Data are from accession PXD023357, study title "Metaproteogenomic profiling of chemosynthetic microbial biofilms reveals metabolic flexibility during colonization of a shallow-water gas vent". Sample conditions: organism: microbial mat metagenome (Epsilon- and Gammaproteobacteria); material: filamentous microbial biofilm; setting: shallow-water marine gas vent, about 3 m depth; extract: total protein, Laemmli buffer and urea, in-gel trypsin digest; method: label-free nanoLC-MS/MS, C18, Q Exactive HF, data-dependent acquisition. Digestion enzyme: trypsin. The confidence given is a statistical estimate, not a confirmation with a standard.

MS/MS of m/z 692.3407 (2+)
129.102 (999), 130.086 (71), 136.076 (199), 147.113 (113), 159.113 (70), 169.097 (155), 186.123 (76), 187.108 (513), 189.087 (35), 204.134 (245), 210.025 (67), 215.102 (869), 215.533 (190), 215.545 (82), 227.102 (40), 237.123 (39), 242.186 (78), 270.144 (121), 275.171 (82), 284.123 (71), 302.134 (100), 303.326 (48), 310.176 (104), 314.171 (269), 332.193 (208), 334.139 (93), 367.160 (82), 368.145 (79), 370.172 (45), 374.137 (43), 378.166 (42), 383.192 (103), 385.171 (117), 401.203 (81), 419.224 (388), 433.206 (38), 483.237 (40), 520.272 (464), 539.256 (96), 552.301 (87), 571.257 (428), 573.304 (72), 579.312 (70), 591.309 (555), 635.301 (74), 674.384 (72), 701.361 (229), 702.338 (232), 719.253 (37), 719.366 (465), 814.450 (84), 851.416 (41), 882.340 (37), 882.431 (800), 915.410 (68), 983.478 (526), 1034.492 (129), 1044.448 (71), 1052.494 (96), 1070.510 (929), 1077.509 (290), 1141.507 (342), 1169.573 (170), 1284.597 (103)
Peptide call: VDVSTYQATSGAGK 99%
Calculated mass: 1382.6678 Da; Error: -0.7 ppm; Intensity explained: 73%; Backbone bonds with an ion: 13 of 13; Neutral mass: 1382.667 Da; Residues the ladder does not order: none
Assignments: y1-H2O (129.102), y11 (1070.510), b2 (215.102), y9 (882.431), y7 (591.309), y10 (983.478), a2 (187.108), y8 (719.366), y6 (520.272), y5 (419.224), b3 (314.171), y2 (204.134), y8-NH3 (702.338), y8-H2O (701.361), y4 (332.193), imm(Y) (136.076), y12 (1169.573), y1 (147.113), b4-H2O (383.192), y13 (1284.597), internal DVS (302.134), b10 (1052.494), y3 (275.171), b4 (401.203), y2-H2O (186.123), y7-H2O (573.304), internal DVS-H2O (284.123), y1-NH3 (130.086), y10-H2O++ (483.237), y9-NH3++ (433.206), internal ST (189.087)